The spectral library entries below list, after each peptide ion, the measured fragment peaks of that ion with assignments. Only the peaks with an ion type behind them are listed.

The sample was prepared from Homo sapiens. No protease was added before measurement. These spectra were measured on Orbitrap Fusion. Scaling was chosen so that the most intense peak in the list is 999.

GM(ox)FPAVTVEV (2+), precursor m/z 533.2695
```
(84.044, 125) E-H2O immonium
(102.055, 159) E immonium
(118.086, 327) y1+
(120.081, 91) F immonium
(141.102, 42) internal PA-CO
(169.097, 204) internal PA
(173.128, 695) internal VT-CO
(183.113, 284) internal VT-H2O
(201.123, 304) internal VT
(205.064, 243) b2+
(229.118, 801) y2-H2O+
(247.129, 362) y2+
(268.165, 95) internal PAV
(316.166, 70) internal FPA
(330.166, 105) internal TVE
(346.197, 45) y3+
(352.132, 125) b3+
(369.213, 60) internal PAVT
(429.235, 42) y4-H2O+
(447.245, 488) y4+
(520.223, 106) b5+
(555.292, 74) b6-CH4SO+
(591.296, 124) a6+
(597.326, 62) internal PAVTVE
(619.291, 999) b6+
(692.341, 40) a7+
(702.327, 211) b7-H2O+
(714.400, 217) y7+
(720.337, 321) b7+
(791.411, 58) a8+
(801.395, 467) b8-H2O+
(819.406, 614) b8+
(861.471, 79) y8+
(930.438, 131) b9-H2O+
(948.448, 960) b9+
```
Confidence: 99%